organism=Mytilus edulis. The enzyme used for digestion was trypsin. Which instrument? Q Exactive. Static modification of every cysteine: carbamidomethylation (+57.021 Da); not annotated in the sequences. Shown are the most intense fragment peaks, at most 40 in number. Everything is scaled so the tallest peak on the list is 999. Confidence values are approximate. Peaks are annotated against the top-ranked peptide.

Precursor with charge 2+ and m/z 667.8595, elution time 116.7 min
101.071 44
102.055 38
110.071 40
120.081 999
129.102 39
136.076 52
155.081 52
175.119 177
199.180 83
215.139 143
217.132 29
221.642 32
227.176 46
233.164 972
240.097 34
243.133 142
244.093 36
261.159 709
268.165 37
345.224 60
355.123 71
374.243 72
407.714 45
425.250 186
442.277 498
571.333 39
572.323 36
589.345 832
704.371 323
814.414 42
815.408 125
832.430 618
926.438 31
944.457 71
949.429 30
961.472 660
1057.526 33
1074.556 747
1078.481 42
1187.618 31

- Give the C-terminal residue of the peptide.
  Arginine, symbol R.

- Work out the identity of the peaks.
  175.119 [y(1) +R] | 345.224 [y(3) +GI] | 442.277 [y(4) +P] | 589.345 [y(5) +F] | 704.371 [y(6) +D] | 832.430 [y(7) +Q] | 961.472 [y(8) +E] | 1074.556 [y(9) +L] | 261.159 [b(2) +FL] | 374.243 [b(3) +L] | 425.250 [y(4)-NH3] | 572.323 [y(5)-NH3] | 814.414 [y(7)-H2O] | 815.408 [y(7)-NH3] | 407.714 [y(7)-H2O 2+] | 1057.526 [y(9)-NH3] | 233.164 [a(2)] | 155.081 [internal PG] | 199.180 [internal LL-CO] | 215.139 [internal LE-CO] | 227.176 [internal LL] | 243.133 [internal LE] | 244.093 [internal QD] | 268.165 [internal PGI] | 101.071 [imm(Q)] | 102.055 [imm(E)] | 120.081 [imm(F)]

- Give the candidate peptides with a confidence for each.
  FLLEQDFPGIR
Probability correct: 0.99

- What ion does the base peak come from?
  You are looking at imm(F) at m/z 120.081, which corresponds to the immonium ion of phenylalanine.

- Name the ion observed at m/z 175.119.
  m/z 175.119: y(1), the last residue (R), charge 1+.

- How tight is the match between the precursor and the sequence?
  The deviation from the calculated m/z of 667.8588 is +1.1 ppm.

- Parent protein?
  EHD1 (MEDL_68841, A0A8S3VHX9), residues 75 to 85.